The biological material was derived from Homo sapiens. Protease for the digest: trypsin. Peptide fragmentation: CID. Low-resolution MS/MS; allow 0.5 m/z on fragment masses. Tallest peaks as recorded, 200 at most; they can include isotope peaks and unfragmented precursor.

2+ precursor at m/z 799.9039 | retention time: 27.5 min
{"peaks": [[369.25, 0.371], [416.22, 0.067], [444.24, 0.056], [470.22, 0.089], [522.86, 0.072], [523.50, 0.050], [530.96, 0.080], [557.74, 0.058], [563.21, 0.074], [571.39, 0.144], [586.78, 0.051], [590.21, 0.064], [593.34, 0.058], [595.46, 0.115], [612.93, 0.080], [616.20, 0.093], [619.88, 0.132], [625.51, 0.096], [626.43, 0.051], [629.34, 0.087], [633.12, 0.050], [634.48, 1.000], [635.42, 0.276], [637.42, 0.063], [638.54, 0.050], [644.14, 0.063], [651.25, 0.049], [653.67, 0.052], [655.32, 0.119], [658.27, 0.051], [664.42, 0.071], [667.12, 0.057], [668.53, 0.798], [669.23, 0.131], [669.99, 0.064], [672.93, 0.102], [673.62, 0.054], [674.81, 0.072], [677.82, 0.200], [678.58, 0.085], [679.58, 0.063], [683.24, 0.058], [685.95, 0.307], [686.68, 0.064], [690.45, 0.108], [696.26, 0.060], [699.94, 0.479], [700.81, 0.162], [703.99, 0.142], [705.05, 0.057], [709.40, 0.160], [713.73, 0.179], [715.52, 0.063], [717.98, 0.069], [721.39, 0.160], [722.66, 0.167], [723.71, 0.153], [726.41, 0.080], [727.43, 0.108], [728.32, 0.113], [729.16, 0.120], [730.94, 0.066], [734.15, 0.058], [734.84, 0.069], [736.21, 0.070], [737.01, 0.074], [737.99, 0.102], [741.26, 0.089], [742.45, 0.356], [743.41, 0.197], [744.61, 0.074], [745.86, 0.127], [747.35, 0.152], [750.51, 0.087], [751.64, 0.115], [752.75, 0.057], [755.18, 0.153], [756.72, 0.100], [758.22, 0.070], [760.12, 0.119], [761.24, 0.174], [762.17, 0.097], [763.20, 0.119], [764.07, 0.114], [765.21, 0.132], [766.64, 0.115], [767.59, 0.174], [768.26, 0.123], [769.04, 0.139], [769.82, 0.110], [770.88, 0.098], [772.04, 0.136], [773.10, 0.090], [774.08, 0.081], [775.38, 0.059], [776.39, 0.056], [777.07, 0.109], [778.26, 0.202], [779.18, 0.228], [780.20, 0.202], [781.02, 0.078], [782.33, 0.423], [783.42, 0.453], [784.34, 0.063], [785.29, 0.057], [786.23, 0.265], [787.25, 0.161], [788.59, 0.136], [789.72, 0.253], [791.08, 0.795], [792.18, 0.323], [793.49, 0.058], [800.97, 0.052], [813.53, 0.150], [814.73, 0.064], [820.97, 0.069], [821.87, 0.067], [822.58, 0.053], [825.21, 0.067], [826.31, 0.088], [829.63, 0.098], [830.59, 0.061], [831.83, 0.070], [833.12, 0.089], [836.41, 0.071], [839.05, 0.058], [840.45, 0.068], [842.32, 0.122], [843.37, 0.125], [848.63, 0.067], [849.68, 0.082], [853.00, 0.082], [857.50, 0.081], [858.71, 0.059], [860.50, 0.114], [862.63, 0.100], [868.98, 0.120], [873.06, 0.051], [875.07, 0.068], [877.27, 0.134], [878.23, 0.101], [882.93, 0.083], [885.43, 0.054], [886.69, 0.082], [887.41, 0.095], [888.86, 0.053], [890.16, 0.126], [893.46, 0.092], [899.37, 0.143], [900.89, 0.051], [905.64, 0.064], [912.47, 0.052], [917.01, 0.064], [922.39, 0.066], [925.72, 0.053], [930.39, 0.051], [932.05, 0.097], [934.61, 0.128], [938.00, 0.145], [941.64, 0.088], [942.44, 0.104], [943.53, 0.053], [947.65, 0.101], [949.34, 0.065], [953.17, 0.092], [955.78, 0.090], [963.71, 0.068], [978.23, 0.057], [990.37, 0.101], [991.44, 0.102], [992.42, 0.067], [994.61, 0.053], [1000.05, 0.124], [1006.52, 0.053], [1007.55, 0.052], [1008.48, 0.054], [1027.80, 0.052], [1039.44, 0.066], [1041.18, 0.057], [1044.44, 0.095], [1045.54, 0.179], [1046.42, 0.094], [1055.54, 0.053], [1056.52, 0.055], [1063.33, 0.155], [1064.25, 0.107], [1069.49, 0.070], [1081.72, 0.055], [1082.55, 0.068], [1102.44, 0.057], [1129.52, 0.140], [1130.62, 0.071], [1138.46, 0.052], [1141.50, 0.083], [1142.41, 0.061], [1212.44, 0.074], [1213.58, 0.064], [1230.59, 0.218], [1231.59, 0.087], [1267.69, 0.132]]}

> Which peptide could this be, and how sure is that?
LSMPTQQASGQTPPR
Reliability: 99%

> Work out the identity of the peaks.
y3	369.25
y4	470.22
y6	655.32
y7	742.45
y8	813.53
y9	941.64
y10	1069.49
y12	1267.69
y12^2	634.48
y13^2	699.94
b6	658.27
b8	857.50
b11	1129.52
b12	1230.59
b8-17	840.45
precursor-18^2	791.08
y7 M+1	743.41
b11 M+1	1130.62
b12 M+1	1231.59

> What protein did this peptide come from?
ETS-related transcription factor Elf-2 (ELF2, Q15723), residues 510 to 524.

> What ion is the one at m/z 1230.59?
The ion b12 accounts for m/z 1230.59: the first 12 residues (LSMPTQQASGQT), charge 1+.